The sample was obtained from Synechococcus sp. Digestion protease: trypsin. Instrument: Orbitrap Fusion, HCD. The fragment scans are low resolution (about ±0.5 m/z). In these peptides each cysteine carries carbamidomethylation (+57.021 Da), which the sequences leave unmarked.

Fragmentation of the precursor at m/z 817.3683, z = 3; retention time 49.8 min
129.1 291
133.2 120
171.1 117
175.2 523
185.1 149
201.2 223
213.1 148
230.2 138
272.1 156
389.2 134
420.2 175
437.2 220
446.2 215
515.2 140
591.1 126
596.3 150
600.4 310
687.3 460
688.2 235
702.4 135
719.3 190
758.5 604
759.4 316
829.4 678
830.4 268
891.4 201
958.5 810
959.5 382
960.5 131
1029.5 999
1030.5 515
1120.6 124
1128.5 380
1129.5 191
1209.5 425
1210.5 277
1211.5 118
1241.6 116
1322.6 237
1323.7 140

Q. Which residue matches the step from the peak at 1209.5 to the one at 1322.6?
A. The two peaks differ by 113.1; this matches leucine or isoleucine (L/I), residue mass 113.1.

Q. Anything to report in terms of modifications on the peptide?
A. Nope.

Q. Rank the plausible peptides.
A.
* KMETTQGDCSALVAEAASYFDR: secure

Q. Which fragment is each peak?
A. 175.2 [y1]; 272.1 [y2-H2O]; 389.2 [b3]; 420.2 [y3-NH3]; 437.2 [y3]; 446.2 [b8++]; 515.2 [y9++]; 596.3 [b11-H2O++]; 600.4 [y4]; 687.3 [y5]; 688.2 [y5 13C]; 702.4 [b13-H2O++ or b6-NH3]; 719.3 [b6]; 758.5 [y6]; 759.4 [y6 13C]; 829.4 [y7]; 830.4 [y7 13C]; 891.4 [b8]; 958.5 [y8]; 959.5 [y8 13C]; 1029.5 [y9]; 1030.5 [y9 13C]; 1120.6 [b10-H2O]; 1128.5 [y10]; 1129.5 [y10 13C]; 1209.5 [b11]; 1210.5 [b11 13C]; 1241.6 [y11]; 1322.6 [b12]; 1323.7 [b12 13C]

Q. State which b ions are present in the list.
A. b3, b6, b8, b11 and b12.

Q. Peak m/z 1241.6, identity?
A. The peak at m/z 1241.6 is the ion y11, which here means the last 11 residues (LVAEAASYFDR), charge 1+.